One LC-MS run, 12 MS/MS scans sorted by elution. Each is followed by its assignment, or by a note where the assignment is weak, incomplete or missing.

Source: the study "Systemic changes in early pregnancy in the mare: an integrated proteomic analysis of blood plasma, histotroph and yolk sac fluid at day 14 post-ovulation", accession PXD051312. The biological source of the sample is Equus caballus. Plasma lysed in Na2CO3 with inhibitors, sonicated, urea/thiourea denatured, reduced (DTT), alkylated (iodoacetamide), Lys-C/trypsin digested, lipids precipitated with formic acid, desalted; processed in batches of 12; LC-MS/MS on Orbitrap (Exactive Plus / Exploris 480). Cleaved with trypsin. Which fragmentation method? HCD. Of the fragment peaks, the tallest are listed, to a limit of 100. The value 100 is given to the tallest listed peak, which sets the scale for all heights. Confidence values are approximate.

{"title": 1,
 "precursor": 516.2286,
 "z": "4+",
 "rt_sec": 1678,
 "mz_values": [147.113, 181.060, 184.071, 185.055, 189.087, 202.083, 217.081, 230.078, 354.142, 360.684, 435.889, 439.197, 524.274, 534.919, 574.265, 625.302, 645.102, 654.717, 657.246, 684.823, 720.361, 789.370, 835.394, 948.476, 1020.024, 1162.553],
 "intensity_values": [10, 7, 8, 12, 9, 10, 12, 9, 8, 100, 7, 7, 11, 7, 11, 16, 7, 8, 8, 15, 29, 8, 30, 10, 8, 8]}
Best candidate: NDETSEHSDVIDSRENSK - 99%
Mods: none
Formula: C80H128N26O38
Measured neutral mass: 2060.885 Da
Termini: one end was not made by the enzyme
Residues whose order the peaks leave open: N1-D2, E3-T4, S5-H7, S13-S17
Matched peaks: 147.113 = y1; 189.087 = int TS; 202.083 = a2; 217.081 = int SE; 230.078 = b2; 354.142 = int SEH; 360.684 = y6²⁺; 524.274 = y9²⁺; 534.919 = y14³⁺; 625.302 = y11²⁺; 684.823 = y12-H2O²⁺; 720.361 = y6; 835.394 = y7; 948.476 = y8; 1162.553 = y10

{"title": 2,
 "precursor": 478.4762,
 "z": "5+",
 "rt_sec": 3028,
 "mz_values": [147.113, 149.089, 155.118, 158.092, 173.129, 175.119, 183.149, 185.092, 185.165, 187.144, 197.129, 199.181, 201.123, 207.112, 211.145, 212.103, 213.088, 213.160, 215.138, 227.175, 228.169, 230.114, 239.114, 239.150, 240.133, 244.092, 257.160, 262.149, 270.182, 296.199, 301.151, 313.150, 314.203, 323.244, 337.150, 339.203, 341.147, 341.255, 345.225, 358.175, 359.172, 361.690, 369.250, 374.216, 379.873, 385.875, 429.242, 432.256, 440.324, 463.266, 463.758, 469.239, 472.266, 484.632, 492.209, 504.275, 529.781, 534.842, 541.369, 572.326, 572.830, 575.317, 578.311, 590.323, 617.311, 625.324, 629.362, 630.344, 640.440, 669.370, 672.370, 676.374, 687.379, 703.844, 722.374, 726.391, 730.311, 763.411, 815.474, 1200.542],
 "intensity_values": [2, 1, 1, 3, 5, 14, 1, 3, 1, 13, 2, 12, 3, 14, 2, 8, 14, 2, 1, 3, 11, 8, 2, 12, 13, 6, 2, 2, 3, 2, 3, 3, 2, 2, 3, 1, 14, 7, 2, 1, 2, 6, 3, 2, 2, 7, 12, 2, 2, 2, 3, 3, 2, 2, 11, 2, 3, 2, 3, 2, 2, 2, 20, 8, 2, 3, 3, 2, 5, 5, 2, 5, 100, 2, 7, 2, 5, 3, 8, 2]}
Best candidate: VKIVTVKTQAYPDQKPGTSGLR with an M+2 precursor - 99%
Mods: none
Formula: C106H180N30O32
Measured neutral mass: 2387.345 Da (M+2 peak)
Residues whose order the peaks leave open: V1-K2, K7-A10, G17-T18, G20-L21
Matched peaks: 158.092 = y1-NH3; 173.129 = int VT-CO; 175.119 = y1; 185.092 = int PD-CO; 185.165 = int IV-CO; 201.123 = int VT; 211.145 = b2-NH3; 212.103 = int TQ-H2O; 213.088 = int PD; 213.160 = int IV; 228.169 = b2; 230.114 = int TQ; 244.092 = int DQ; 257.160 = int QK; 301.151 = int TQA; 323.244 = b3-H2O; 341.147 = int PDQ; 341.255 = b3; 345.225 = y3; 385.875 = y11³⁺; 429.242 = int KTQA; 432.256 = y4; 440.324 = b4; 463.266 = y9-H2O²⁺; 463.758 = y9-NH3²⁺; 469.239 = int PDQK; 472.266 = y9²⁺; 529.781 = y10²⁺; 534.842 = b10²⁺; 541.369 = b5; 578.311 = y11²⁺; 590.323 = y6; 640.440 = b6; 669.370 = y7-H2O; 687.379 = y7; 815.474 = y8

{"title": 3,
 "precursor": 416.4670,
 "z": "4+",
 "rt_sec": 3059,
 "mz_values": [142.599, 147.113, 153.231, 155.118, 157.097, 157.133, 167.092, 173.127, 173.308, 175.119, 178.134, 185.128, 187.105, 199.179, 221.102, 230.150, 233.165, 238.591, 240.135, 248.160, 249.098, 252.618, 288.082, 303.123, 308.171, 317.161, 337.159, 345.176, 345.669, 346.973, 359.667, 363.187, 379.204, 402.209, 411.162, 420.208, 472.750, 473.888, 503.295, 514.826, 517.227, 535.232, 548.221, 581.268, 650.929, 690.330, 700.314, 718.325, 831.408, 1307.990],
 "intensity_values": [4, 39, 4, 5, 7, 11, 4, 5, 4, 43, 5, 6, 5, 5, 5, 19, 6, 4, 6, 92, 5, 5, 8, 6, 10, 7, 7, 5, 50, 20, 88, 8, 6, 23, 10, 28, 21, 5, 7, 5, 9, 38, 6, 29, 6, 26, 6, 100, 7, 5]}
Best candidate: LGHASDHIIALDGDTK - 75%; or other - 25%
Measured neutral mass: 1661.839 Da
Matched peaks: 147.113 = y1; 157.133 = int IA-CO; 185.128 = int IA; 230.150 = y2-H2O; 248.160 = y2; 288.082 = int DGD; 308.171 = b3; 345.176 = y3-H2O; 359.667 = b7²⁺; 363.187 = y3; 379.204 = b4; 411.162 = int HASD; 420.208 = y4; 472.750 = b9²⁺; 517.227 = y5-H2O; 535.232 = y5; 581.268 = b6; 690.330 = a7; 700.314 = b7-H2O; 718.325 = b7; 831.408 = b8

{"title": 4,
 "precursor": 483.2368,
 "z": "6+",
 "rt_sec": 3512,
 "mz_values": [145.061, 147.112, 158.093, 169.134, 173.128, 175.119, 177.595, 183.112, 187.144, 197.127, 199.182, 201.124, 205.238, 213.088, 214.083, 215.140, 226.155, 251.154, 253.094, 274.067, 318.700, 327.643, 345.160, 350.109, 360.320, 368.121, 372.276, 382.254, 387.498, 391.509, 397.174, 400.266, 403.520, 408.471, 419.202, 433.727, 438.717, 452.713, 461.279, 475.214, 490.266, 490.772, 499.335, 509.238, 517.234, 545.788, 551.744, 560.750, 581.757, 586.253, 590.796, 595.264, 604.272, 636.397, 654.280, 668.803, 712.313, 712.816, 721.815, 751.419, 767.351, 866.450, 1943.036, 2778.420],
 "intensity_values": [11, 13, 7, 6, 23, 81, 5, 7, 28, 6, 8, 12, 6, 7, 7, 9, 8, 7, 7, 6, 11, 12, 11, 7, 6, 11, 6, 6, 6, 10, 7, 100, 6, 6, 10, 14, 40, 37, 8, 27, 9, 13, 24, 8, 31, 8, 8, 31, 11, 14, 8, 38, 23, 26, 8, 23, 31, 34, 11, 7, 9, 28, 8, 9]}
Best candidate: HGGMRDLHESSFSLSGSQIDDHVPKR with an M+2 precursor - 98%
Mods: none
Formula: C121H190N40O41S
Measured neutral mass: 2893.377 Da (M+2 peak)
Residues whose order the peaks leave open: H1-D6, L7-H8, F12-Q18, P24-K25
Matched peaks: 145.061 = int SG; 158.093 = y1-NH3; 169.134 = int VP-CO; 173.128 = int SL-CO; 175.119 = y1; 183.112 = int SL-H2O; 197.127 = int VP; 201.124 = int SL; 226.155 = int PK; 253.094 = int DH; 318.700 = y5²⁺; 327.643 = b6²⁺; 345.160 = b9³⁺; 368.121 = int DDH; 382.254 = y3-H2O; 400.266 = y3; 433.727 = y7²⁺; 452.713 = b8²⁺; 490.266 = y8²⁺; 490.772 = y8²⁺ 13C; 499.335 = y4; 517.234 = b9²⁺; 545.788 = y9-NH3²⁺; 551.744 = b10-H2O²⁺; 560.750 = b10²⁺; 595.264 = b11-H2O²⁺; 604.272 = b11²⁺; 636.397 = y5; 654.280 = b6; 668.803 = b12-H2O²⁺; 712.313 = b13-H2O²⁺; 712.816 = b13-H2O²⁺ 13C; 751.419 = y6; 866.450 = y7

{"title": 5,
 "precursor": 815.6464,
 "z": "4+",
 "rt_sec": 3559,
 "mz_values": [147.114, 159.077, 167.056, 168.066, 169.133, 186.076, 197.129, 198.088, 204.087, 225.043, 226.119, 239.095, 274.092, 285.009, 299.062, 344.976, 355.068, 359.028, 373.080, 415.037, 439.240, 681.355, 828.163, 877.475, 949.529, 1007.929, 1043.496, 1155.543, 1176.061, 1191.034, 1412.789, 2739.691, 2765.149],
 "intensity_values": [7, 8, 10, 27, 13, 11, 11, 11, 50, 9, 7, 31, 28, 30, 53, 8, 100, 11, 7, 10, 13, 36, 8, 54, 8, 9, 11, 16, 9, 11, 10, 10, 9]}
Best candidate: ASGANYTFHKESSRFQDTGPQAPVGSVYQK with an M+2 precursor - 60%; or other - 40%
Measured neutral mass: 3258.556 Da (M+2 peak)
Matched peaks: 147.114 = y1; 159.077 = b2; 198.088 = b3-H2O; 439.240 = y8²⁺; 681.355 = y6; 877.475 = y8; 1155.543 = b21²⁺; 1191.034 = b22²⁺

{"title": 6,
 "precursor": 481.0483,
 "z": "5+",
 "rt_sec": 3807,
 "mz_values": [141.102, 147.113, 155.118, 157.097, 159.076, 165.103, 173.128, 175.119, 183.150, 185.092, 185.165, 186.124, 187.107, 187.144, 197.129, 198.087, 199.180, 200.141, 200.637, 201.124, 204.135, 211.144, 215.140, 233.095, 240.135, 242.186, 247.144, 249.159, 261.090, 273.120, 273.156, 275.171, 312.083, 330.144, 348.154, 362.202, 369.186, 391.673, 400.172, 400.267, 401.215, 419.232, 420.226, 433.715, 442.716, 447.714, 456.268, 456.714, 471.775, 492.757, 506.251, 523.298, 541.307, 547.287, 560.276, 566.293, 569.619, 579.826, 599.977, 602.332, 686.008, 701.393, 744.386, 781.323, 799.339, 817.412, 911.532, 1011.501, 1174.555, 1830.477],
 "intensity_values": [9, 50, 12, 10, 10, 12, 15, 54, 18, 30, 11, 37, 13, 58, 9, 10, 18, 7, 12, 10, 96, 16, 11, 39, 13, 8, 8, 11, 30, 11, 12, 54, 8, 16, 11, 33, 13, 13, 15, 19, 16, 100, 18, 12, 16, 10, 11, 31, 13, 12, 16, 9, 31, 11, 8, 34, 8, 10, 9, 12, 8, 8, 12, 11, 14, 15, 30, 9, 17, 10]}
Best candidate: MEKGEHSIVYLKPSYAFGSAGK with an M+2 precursor - 99%
Mods: none
Formula: C109H167N27O32S
Measured neutral mass: 2400.205 Da (M+2 peak)
Residues whose order the peaks leave open: M1-E2, K3-S7, L11-A16, F17-G18
Matched peaks: 147.113 = y1; 157.097 = int PS-CO; 159.076 = int SA; 173.128 = int SI-CO; 185.092 = int PS; 186.124 = y2-H2O; 187.107 = y2-NH3; 201.124 = int SI; 204.135 = y2; 233.095 = a2; 242.186 = int LK; 261.090 = b2; 273.120 = int GSAG; 275.171 = y3; 330.144 = int PSY-H2O; 348.154 = int PSY; 362.202 = y4; 400.172 = b7²⁺; 401.215 = y5-H2O; 447.714 = b8-H2O²⁺; 456.714 = b8²⁺; 506.251 = b9²⁺; 566.293 = y6; 781.323 = b7-H2O; 799.339 = b7; 1011.501 = b9; 1174.555 = b10

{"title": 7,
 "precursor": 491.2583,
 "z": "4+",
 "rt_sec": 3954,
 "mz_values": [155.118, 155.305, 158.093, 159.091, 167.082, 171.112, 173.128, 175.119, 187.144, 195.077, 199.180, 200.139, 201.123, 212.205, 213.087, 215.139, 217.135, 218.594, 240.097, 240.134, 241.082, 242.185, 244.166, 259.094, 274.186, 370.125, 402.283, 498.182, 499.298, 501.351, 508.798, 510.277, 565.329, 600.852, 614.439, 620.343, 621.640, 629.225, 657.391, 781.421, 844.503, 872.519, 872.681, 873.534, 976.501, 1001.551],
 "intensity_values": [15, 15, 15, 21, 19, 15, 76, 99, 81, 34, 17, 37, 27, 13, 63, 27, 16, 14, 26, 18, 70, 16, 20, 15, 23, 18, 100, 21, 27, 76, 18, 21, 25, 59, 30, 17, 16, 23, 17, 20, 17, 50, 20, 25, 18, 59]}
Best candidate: QEEEMIAKEEELVKVR with an M+2 precursor - 99%
Mods: none
Formula: C83H142N22O30S
Measured neutral mass: 1961.004 Da (M+2 peak)
Residues whose order the peaks leave open: Q1-M5
Matched peaks: 158.093 = y1-NH3; 175.119 = y1; 200.139 = int AK; 240.097 = b2-H2O; 241.082 = b2-NH3; 259.094 = int EE; 274.186 = y2; 370.125 = b3-NH3; 402.283 = y3; 498.182 = b4-H2O; 501.351 = y4; 565.329 = y9²⁺; 600.852 = y10²⁺; 614.439 = y5; 629.225 = b5-H2O; 657.391 = y11²⁺; 872.519 = y7; 1001.551 = y8

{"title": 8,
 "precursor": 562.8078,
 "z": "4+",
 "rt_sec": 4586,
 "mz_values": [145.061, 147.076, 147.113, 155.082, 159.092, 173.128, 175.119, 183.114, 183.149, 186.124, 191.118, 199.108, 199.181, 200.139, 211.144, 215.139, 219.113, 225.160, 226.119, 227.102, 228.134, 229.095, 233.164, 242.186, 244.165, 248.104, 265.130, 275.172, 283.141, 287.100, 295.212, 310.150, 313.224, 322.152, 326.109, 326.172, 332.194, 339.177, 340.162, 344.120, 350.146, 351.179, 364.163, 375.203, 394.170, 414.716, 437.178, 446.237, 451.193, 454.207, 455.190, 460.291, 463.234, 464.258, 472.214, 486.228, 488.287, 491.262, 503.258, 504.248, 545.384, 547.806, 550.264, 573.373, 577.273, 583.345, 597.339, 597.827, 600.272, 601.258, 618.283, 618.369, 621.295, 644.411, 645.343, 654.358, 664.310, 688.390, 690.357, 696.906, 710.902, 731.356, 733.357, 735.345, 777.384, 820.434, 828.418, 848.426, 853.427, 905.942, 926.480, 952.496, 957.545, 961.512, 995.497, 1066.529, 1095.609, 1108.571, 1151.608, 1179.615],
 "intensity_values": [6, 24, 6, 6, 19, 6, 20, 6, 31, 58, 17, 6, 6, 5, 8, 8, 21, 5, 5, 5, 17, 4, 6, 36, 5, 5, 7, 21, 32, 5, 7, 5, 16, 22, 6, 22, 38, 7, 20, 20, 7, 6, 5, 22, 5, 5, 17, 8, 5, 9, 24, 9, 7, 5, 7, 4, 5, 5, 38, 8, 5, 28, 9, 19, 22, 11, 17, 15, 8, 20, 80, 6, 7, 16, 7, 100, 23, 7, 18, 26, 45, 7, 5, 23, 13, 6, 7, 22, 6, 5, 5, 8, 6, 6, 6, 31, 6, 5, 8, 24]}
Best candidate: LKAFLASPEHVNLPIN[+0.9840]GNGKQ - 98%
Mods: deamidation on N16
Formula: C101H162N28O30
Measured neutral mass: 2247.202 Da
Residues whose order the peaks leave open: L1-K2, S7-E9
Matched peaks: 147.076 = y1; 225.160 = b2-NH3; 229.095 = int GNG; 242.186 = b2; 275.172 = y2; 287.100 = int N[+0.9840]GN; 295.212 = b3-H2O; 313.224 = b3; 326.172 = int PIN[+0.9840]; 332.194 = y3; 344.120 = int N[+0.9840]GNG; 351.179 = int HVN; 364.163 = int PEH; 414.716 = y8²⁺; 446.237 = y4; 451.193 = int SPEH; 460.291 = b4; 463.234 = int PEHV; 486.228 = y5-NH3; 503.258 = y5; 545.384 = a5; 547.806 = b10²⁺; 573.373 = b5; 577.273 = int PEHVN; 597.339 = b11²⁺; 601.258 = y6-NH3; 618.283 = y6; 644.411 = b6; 645.343 = b12-H2O²⁺; 654.358 = b12²⁺; 690.357 = int PEHVNL; 710.902 = b13²⁺; 731.356 = y7; 828.418 = y8; 957.545 = b9; 995.497 = y19-NH3²⁺

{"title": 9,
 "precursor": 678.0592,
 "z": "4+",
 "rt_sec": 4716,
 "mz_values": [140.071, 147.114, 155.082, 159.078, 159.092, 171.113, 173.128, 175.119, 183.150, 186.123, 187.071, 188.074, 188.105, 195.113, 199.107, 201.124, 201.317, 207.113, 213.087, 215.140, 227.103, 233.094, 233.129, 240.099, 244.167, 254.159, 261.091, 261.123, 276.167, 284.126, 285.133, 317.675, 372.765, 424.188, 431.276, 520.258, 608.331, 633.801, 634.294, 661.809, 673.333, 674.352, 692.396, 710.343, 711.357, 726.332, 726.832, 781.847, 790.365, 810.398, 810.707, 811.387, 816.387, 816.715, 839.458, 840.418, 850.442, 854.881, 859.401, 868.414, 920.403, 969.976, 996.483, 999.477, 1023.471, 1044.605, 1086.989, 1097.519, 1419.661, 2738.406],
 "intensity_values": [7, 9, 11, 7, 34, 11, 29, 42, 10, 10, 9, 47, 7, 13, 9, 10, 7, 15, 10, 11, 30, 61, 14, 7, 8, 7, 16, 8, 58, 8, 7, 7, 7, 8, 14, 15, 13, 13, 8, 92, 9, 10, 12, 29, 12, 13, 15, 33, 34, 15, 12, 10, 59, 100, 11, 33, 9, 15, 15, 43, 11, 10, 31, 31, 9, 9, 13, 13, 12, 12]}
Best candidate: MEPRAPWMEQEGPEYWERETR with an M+2 precursor - 99%
Mods: none
Formula: C118H171N33O37S2
Measured neutral mass: 2708.208 Da (M+2 peak)
Residues whose order the peaks leave open: P3-W7, G12-E14, Y15-E19
Matched peaks: 155.082 = int GP; 159.078 = int EG-CO; 159.092 = immonium W; 175.119 = y1; 187.071 = int EG; 199.107 = int EP-CO; 227.103 = int EP; 233.094 = a2; 254.159 = int PR; 261.091 = b2; 276.167 = y2; 284.126 = int EGP; 520.258 = y7²⁺; 608.331 = int PRAPW; 661.809 = y10²⁺; 673.333 = y5-NH3; 726.332 = y11²⁺; 726.832 = y11²⁺ 13C; 781.847 = y12-NH3²⁺; 790.365 = y12²⁺; 816.387 = y19³⁺; 816.715 = y19³⁺ 13C; 840.418 = a7; 854.881 = y13²⁺; 859.401 = y20³⁺; 868.414 = b7; 920.403 = y14²⁺

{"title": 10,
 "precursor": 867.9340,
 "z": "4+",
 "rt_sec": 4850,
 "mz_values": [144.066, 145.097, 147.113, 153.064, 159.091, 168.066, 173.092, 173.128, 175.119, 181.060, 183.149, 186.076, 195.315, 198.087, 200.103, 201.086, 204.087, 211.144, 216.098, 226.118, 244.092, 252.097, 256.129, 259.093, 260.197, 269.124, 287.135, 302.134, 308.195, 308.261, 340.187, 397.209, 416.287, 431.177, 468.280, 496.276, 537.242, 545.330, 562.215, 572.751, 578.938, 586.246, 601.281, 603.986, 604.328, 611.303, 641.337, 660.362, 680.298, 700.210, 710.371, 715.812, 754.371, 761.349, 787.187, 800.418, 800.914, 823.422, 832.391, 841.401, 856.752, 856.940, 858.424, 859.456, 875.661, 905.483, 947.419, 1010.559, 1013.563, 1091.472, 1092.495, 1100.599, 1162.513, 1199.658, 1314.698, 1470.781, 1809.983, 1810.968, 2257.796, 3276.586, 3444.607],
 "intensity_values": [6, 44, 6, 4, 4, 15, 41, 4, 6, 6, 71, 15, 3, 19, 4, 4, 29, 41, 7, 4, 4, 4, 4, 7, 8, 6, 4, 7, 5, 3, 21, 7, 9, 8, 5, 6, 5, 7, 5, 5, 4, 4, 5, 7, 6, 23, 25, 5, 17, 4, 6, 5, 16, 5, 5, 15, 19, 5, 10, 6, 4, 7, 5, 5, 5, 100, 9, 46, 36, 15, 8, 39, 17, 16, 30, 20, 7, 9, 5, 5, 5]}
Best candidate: TAEEMKAADSGAQSAPLPLEGVDVSPKQDEGVLK with an M+1 precursor - 85%; or TAEEMKAADSGAQ[+0.9840]SAPLPLEGVDVSPKQDEGVLK - 10%
A deamidated peptide is hard to tell from a heavier isotope of the unmodified one.
Mods: none
Formula: C147H243N39O55S
Measured neutral mass: 3467.707 Da (M+1 peak)
Residues whose order the peaks leave open: T1-A2, K6-A7, S10-G11, Q13-A15, P16-L17, P18-L19, G21-V22, P26-Q28, G31-V32
Matched peaks (first sequence): 145.097 = a2; 147.113 = y1; 173.092 = b2; 183.149 = int PL-CO; 198.087 = int QS-H2O; 200.103 = int AQ; 201.086 = int AE; 211.144 = int PL; 216.098 = int QS; 244.092 = int QD; 256.129 = int SAP; 259.093 = int EE; 260.197 = y2; 269.124 = int AQS-H2O; 287.135 = int AQS; 302.134 = b3; 308.195 = int PLP; 340.187 = int PLE; 397.209 = int PLEG; 416.287 = y4; 431.177 = b4; 496.276 = int PLEGV; 537.242 = b11-H2O²⁺; 545.330 = y5; 562.215 = b5; 572.751 = b12-H2O²⁺; 603.986 = y17³⁺; 611.303 = int PLEGVD; 660.362 = y6; 680.298 = b14-H2O²⁺; 715.812 = b15-H2O²⁺; 761.349 = b7; 800.418 = y15²⁺; 800.914 = y15²⁺ 13C; 832.391 = b8; 905.483 = y17²⁺; 947.419 = b9; 1010.559 = y19²⁺; 1013.563 = y9; 1091.472 = b11; 1100.599 = y10; 1162.513 = b12; 1199.658 = y11; 1314.698 = y12; 1470.781 = y14; 1809.983 = y17

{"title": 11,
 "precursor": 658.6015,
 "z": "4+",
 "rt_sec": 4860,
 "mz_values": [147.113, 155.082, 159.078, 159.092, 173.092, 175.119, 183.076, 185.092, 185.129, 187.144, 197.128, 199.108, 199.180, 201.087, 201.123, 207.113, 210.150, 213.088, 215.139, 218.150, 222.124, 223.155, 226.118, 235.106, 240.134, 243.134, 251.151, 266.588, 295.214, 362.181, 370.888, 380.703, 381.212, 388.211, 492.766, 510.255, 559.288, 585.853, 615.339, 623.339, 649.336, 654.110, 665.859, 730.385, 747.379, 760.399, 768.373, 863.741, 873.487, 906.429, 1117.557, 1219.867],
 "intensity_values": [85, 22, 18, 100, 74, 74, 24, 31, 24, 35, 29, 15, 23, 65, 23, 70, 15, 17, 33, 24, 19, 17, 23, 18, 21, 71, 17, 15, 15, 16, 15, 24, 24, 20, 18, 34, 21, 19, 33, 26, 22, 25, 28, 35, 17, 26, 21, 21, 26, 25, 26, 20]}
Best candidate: EALEKTEKQLETIDQLHLEYAK with an M+2 precursor - 99%
Mods: none
Formula: C116H189N29O40
Measured neutral mass: 2630.377 Da (M+2 peak)
Residues whose order the peaks leave open: E1-A2, L3-L10, I13-Q15
Matched peaks: 147.113 = y1; 173.092 = a2; 183.076 = b2-H2O; 201.087 = b2; 201.123 = y2-NH3; 218.150 = y2; 380.703 = y6²⁺; 381.212 = y3; 492.766 = y8-NH3²⁺; 510.255 = y4; 615.339 = y10²⁺; 623.339 = y5; 665.859 = y11²⁺; 730.385 = y12²⁺; 760.399 = y6; 873.487 = y7

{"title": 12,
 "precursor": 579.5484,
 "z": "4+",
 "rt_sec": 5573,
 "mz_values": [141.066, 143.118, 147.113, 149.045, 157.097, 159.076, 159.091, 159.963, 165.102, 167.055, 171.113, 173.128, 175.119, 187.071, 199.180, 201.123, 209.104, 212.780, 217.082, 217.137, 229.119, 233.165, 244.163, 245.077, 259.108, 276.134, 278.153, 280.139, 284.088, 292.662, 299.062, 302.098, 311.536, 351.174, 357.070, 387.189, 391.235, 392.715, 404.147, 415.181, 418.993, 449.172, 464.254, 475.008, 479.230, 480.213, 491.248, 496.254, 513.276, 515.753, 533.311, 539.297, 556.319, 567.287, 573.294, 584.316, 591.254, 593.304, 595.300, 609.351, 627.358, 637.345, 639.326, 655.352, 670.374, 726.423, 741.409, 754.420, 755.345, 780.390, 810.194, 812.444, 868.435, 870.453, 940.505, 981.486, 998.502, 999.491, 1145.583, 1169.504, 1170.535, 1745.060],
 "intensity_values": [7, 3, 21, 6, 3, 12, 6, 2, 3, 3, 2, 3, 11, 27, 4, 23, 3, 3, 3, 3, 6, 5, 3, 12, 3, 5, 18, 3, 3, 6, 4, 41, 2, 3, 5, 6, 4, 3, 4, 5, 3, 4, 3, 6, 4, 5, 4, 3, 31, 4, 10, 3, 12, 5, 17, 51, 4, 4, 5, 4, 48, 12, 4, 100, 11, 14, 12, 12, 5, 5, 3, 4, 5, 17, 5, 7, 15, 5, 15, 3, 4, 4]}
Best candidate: QRVEAAVGEDLFQEAHAALMK with an M+2 precursor - 99%
Mods: none
Formula: C100H161N29O32S
Measured neutral mass: 2314.164 Da (M+2 peak)
Residues whose order the peaks leave open: Q1-E4, G8-L11
Matched peaks: 143.118 = int AV-CO; 147.113 = y1; 157.097 = int VG; 159.076 = int GE-CO; 171.113 = int AV; 187.071 = int GE; 201.123 = int VE-CO; 209.104 = int AH; 217.082 = int ED-CO; 229.119 = int VE; 245.077 = int ED; 276.134 = int FQ; 278.153 = y2; 280.139 = int AHA; 284.088 = int GED-H2O; 292.662 = b5²⁺; 302.098 = int GED; 391.235 = y3; 415.181 = int GEDL; 491.248 = y9-NH3²⁺; 496.254 = b4-NH3; 513.276 = b4; 533.311 = y5; 556.319 = a5; 567.287 = b5-NH3; 573.294 = y10²⁺; 584.316 = b5; 627.358 = a6; 637.345 = b6-H2O; 655.352 = b6; 670.374 = y6; 726.423 = a7; 741.409 = y7; 754.420 = b7; 780.390 = y14²⁺; 870.453 = y8; 981.486 = y9-NH3; 998.502 = y9; 1145.583 = y10